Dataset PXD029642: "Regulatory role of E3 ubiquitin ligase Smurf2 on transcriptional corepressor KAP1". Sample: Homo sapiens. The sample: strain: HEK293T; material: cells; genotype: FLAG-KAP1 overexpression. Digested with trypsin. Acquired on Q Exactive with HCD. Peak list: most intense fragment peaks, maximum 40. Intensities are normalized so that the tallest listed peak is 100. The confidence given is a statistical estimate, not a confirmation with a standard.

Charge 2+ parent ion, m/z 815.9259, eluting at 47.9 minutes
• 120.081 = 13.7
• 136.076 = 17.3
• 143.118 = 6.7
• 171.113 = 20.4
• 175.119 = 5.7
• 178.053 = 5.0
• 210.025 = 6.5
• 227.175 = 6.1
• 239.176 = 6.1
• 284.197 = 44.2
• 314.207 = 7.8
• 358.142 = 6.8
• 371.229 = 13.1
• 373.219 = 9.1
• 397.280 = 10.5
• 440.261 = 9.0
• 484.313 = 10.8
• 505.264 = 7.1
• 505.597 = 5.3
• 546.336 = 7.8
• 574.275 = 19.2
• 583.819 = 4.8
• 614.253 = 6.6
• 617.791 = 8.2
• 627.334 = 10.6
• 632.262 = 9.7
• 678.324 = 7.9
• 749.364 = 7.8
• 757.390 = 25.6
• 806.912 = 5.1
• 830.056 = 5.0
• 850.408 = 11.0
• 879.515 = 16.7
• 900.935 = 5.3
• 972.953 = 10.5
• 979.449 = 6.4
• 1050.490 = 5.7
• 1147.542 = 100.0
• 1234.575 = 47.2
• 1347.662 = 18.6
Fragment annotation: {"1234.575": "y10", "284.197": "b3", "171.113": "b2", "1347.662": "y11", "397.280": "b4", "617.791": "y10++", "505.264": "b9-NH3++", "143.118": "a2", "175.119": "y1"}
Putative peptide: LGLLEEKDQMEAVR
Confidence: 0.90
Other contenders: -
Molecular formula: C69H119N19O24S
Theoretical neutral mass: 1629.8396 Da
Explained intensity: 31%
Backbone bonds with an ion: 4 of 13
Source protein: A-type potassium channel modulatory protein DPP6 (DPP6, P42658)